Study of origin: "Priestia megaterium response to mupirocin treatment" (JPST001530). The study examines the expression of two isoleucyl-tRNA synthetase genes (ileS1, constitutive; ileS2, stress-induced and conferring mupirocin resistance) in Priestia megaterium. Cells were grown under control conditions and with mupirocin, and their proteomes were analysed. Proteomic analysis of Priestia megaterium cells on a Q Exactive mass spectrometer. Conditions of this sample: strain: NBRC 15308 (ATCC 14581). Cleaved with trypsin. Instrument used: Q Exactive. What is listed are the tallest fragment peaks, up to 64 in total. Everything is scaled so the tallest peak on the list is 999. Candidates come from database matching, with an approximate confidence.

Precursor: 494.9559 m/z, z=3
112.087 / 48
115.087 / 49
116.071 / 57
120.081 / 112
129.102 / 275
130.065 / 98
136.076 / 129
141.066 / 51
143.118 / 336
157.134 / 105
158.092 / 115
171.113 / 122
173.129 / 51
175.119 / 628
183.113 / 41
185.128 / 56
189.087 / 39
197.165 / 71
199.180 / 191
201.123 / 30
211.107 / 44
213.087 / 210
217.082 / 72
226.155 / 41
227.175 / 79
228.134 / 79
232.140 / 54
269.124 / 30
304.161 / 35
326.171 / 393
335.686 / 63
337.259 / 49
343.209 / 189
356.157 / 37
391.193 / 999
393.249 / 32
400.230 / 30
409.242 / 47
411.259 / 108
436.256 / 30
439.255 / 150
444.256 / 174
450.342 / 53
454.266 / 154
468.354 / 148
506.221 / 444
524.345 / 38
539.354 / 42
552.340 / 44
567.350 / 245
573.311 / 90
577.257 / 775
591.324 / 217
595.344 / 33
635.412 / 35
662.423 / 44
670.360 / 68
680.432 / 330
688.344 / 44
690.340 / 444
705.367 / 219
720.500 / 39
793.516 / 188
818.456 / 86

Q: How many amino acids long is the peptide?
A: 13 amino acid residues.

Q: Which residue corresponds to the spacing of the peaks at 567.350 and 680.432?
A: They sit 113.082 apart, and that matches leucine or isoleucine (L/I) (residue mass 113.084).

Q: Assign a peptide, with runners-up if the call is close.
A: LLKPDLIIADSER
Match confidence: 99%

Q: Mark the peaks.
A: 175.12 (y1+), 304.16 (y2+), 391.19 (y3+), 506.22 (y4+), 577.26 (y5+), 690.34 (y6+), 227.18 (b2+), 567.35 (b5+), 680.43 (b6+), 793.52 (b7+), 158.09 (y1-NH3+), 337.26 (b3-H2O+), 662.42 (b6-H2O+), 199.18 (a2+), 539.35 (a5+), 157.13 (internal-IA-CO), 185.13 (internal-IA), 189.09 (internal-SE-CO), 213.09 (internal-PD), 217.08 (internal-SE), 226.16 (internal-KP), 326.17 (internal-PDL), 439.26 (internal-PDLI), 454.27 (internal-LKPD), 552.34 (internal-PDLII), 112.09 (imm. R-NH3)
Probably mixed in: GILNFTPAR (2+), giving 171.11 (b2+), 343.21 (y3+), 444.26 (y4+), 591.32 (y5+), 705.37 (y6+), 818.46 (y7+)